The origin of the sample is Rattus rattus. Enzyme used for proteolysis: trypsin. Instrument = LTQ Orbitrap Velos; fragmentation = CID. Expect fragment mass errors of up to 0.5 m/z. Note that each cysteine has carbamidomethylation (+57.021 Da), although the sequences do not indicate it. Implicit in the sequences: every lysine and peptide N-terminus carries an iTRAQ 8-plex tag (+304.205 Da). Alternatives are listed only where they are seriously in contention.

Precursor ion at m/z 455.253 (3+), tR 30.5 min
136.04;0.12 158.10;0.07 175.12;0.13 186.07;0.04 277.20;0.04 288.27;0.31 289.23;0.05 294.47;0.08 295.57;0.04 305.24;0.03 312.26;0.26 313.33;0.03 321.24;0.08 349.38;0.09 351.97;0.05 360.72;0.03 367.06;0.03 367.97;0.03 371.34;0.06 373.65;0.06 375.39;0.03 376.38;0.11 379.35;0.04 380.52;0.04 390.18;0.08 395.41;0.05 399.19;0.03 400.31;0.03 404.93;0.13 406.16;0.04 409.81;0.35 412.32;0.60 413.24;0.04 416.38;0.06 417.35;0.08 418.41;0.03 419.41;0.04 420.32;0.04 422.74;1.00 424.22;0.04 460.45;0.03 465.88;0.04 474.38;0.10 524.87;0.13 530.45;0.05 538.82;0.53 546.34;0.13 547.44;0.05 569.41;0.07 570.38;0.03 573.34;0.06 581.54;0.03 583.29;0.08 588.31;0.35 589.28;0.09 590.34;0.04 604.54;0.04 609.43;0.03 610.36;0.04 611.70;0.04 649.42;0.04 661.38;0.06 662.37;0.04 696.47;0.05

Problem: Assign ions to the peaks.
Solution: 175.12: y1 | 288.27: y2 | 417.35: y3 | 546.34: y4 | 661.38: y5 | 409.81: b4²⁺ | 474.38: b5²⁺ | 538.82: b6²⁺ | 573.34: b2-NH3 | 547.44: y4 M+1

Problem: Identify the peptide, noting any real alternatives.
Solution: ERLDEELR - very strong

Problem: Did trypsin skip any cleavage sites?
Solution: 1; cleavage was missed after R2.

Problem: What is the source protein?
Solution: Presequence translocase associated motor 16 (Pam16, A0A8I5ZMD9, Rattus norvegicus), residues 222 to 229; the same sequence is also encoded elsewhere (other genes: 1).

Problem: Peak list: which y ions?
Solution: y1, y2, y3, y4 and y5.